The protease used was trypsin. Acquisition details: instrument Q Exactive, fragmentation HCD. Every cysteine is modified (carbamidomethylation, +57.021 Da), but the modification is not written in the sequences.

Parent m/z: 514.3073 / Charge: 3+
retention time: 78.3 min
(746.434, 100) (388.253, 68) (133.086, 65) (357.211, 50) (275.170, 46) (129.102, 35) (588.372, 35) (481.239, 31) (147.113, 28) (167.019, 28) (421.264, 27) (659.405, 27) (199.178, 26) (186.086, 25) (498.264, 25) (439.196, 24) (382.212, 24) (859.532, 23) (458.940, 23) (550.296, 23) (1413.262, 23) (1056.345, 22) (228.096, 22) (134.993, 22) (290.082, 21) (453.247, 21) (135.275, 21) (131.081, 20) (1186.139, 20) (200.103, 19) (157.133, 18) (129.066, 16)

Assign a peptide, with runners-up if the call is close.
AGAINAALLSASILGAK (99%)

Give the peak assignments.
147.113 y1, 275.170 y3, 388.253 y4, 588.372 y6, 659.405 y7, 746.434 y8, 859.532 y9, 129.066 b2, 200.103 b3, 498.264 b6, 129.102 y1-H2O, 421.264 y9-H2O^2, 481.239 b6-NH3, 186.086 int. NA

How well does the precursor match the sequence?
The calculated m/z is 514.3068, so the error is +1.1 ppm.